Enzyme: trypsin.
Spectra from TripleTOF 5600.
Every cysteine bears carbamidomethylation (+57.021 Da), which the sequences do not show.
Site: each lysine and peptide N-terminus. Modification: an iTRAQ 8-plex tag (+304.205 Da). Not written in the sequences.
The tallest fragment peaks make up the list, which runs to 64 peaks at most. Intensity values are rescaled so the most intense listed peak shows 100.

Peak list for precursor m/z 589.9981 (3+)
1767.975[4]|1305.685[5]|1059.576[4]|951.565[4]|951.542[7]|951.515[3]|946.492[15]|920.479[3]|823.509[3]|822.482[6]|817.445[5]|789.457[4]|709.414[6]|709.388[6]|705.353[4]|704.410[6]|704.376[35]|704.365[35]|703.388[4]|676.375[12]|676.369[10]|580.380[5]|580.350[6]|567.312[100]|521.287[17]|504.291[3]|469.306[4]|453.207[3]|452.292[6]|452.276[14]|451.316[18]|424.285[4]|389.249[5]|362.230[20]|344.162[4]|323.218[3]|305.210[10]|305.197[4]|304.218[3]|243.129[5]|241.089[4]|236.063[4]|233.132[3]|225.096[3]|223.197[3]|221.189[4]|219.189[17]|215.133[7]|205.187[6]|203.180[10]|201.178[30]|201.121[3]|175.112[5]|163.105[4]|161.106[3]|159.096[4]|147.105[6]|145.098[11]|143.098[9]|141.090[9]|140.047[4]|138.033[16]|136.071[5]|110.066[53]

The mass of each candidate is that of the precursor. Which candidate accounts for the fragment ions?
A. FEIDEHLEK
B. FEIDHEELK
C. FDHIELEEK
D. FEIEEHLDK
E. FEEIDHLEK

FDHIELEEK, listed as C. How many b and y ions match? 3 for A, 4 for B, 11 for C, 2 for D and 3 for E.

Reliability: 0.99
Ions assigned: 305.21 -> tag ion, 424.29 -> a1, 451.32 -> y1, 452.28 -> b1, 521.29 -> b6-H2O²⁺, 567.31 -> b2, 580.35 -> y2, 676.38 -> a3, 704.37 -> b3, 709.41 -> y3, 789.46 -> a4, 817.45 -> b4, 822.48 -> y4, 946.49 -> b5, 951.54 -> y5, 1059.58 -> b6, 1767.98 -> prec